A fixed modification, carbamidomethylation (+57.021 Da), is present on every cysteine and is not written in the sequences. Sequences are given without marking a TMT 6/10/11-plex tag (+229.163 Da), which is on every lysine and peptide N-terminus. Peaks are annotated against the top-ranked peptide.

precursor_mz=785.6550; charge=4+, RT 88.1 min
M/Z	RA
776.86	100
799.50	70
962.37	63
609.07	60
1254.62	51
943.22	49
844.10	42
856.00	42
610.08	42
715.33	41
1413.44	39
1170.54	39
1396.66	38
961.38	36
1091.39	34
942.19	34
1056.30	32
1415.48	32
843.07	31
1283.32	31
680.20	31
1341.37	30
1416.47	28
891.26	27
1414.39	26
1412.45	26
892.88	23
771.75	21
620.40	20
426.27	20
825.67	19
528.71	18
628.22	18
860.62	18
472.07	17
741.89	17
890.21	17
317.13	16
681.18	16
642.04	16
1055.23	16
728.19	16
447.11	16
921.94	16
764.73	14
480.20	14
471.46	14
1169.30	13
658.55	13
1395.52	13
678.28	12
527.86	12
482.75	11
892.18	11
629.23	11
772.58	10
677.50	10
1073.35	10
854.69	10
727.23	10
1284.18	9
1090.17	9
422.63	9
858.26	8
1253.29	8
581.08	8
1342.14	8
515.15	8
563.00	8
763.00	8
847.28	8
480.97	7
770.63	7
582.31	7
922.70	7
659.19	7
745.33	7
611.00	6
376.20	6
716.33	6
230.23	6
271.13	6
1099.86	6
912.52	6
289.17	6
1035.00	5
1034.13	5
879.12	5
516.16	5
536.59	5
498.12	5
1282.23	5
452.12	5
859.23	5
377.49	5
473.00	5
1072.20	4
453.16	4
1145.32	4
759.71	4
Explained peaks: 376.20 y1, 426.27 y6²⁺, 482.75 y7²⁺, 563.00 y8²⁺, 620.40 y9²⁺, 741.89 y11²⁺, 799.50 y12²⁺, 856.00 y13²⁺, 912.52 y14²⁺, 609.07 y14³⁺, 1091.39 y17²⁺, 1254.62 y20²⁺, 745.33 b5, 1145.32 b18²⁺, 763.00 b12-H2O²⁺, 942.19 b15-H2O²⁺, 1253.29 b20-H2O²⁺
Hits:
#1 NSNSLLTLDELIDQDDCIPHSGPK, probability 0.99
Modifications: only the fixed ones; Monoisotopic mass: 3138.5909 Da; Precursor mass error: +0.0 ppm; Bonds covered: 12 of 23; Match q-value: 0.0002; Measured neutral mass: 3138.591 Da

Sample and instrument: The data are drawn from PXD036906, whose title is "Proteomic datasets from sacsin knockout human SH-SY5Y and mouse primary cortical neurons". The sample was prepared from Mus musculus. The protein sample was treated with trypsin for digestion. Fragmented using CID. The fragment scans are low resolution (about ±0.5 m/z).